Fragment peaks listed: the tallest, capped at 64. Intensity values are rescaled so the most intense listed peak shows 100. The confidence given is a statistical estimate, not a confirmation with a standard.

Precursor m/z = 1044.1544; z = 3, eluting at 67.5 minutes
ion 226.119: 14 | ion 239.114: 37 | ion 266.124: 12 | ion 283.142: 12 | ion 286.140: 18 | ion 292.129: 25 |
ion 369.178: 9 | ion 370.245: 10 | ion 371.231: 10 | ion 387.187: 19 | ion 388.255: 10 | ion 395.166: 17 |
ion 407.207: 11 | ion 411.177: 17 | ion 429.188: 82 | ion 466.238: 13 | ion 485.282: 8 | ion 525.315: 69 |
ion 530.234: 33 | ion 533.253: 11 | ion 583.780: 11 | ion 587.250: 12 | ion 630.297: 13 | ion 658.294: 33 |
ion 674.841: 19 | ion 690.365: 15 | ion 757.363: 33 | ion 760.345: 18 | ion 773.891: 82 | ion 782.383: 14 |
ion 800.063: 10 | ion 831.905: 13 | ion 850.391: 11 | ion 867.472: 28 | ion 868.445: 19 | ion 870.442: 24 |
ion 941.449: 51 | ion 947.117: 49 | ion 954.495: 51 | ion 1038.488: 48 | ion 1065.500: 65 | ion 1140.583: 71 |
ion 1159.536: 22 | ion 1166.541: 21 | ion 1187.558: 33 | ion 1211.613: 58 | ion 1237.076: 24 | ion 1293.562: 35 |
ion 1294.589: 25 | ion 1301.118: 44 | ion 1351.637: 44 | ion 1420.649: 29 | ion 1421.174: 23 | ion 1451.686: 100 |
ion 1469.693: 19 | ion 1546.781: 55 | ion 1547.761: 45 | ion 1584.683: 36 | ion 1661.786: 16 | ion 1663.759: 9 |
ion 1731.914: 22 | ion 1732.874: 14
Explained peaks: 388.255 y3 +QLK, 525.315 y4 +H, 867.472 y8, 954.495 y9 +S, 1140.583 y10 +W, 1211.613 y11 +A, 674.841 y12 2+ +H, 1546.781 y14 +PT, 773.891 y14 2+, 1661.786 y15 +D, 1187.558 y21 2+, 1237.076 y22 2+ +V, 1301.118 y24 2+ +GA, 1351.637 y25 2+ +T, 947.117 y26 3+ +H, 292.129 b2 +YQ, 429.188 b3 +H, 530.234 b4 +T, 587.250 b5 +G, 658.294 b6 +A, 757.363 b7 +V, 870.442 b8 +L, 1159.536 b11 +DCA, 1584.683 b14 +FYD, 370.245 y3-H2O, 371.231 y3-NH3, 411.177 b3-H2O, 1294.589 b24-H2O 2+, 630.297 a6, 1038.488 precursor-NH3 3+, 239.114 internal HT, 266.124 internal QH, 286.140 internal GLD, 407.207 internal PTHA
Proposed sequence: YQHTGAVLDCAFYDPTHAWSGGLDHQLK, confident
Mods: none | Formula: C141H200N38O42S | Theoretical neutral mass: 3129.4403 Da | Mass error: +0.3 ppm | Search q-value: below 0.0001 | Source protein: Mitotic checkpoint protein BUB3 (Bub3, Q9WVA3) | Precursor neutral mass: 3129.441 Da | Residues the ladder does not order: Y1-Q2, D9-A11, F12-Y13, P15-T16, G21-D24, Q26-K28

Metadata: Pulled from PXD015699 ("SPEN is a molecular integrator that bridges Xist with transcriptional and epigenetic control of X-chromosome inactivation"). The biological source of the sample is Mus musculus. Sample details: material: nuclear extract; extract: GFP-trap immunoprecipitate. enzyme=trypsin. Run on Q Exactive HF-X, fragmented with HCD.